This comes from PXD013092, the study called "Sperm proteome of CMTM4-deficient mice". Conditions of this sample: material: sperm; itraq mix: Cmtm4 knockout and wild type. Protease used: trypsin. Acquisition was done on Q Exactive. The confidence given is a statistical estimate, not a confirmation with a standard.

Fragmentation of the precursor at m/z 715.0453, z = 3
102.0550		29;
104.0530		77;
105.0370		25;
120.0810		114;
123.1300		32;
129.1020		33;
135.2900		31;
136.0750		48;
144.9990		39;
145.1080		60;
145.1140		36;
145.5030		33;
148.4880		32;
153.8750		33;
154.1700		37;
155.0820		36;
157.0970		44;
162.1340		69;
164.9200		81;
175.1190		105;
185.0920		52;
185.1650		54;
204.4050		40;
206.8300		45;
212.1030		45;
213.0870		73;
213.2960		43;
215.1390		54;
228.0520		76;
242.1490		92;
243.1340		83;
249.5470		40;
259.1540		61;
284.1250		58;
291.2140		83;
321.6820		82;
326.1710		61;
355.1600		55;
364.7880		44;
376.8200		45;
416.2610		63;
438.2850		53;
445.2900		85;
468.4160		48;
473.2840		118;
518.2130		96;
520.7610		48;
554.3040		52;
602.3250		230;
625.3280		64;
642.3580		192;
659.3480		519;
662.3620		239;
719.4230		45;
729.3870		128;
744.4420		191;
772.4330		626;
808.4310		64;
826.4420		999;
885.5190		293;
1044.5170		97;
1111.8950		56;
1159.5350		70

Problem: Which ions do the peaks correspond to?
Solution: 175.1190 [y1+], 416.2610 [y3+], 642.3580 [y5+], 321.6820 [y5++], 729.3870 [y6+], 826.4420 [y7+], 1044.5170 [y9+], 1159.5350 [y10+], 259.1540 [b1+], 473.2840 [b3+], 602.3250 [b4+], 659.3480 [b5+], 772.4330 [b6+], 885.5190 [b7+], 625.3280 [y5-NH3+], 808.4310 [y7-H2O+], 445.2900 [a3+], 744.4420 [a6+], 157.0970 [internal-PS-CO], 185.0920 [internal-PS], 215.1390 [internal-TL], 242.1490 [internal-QL], 243.1340 [internal-LE], 355.1600 [internal-PEQ], 102.0550 [imm E], 104.0530 [imm M], 145.1080 [intact tag]

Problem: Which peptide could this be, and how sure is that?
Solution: (+144.10)-NTLEGLLVDSMPSPEQLR
How sure: very strong

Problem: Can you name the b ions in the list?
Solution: b1, b3, b4, b5, b6 and b7.

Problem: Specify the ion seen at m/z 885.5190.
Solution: The peak at m/z 885.5190 belongs to b7+, i.e. the first 7 residues (NTLEGLL), charge 1+.

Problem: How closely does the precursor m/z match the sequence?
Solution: Theoretical m/z 715.0444; mass error +1.3 ppm.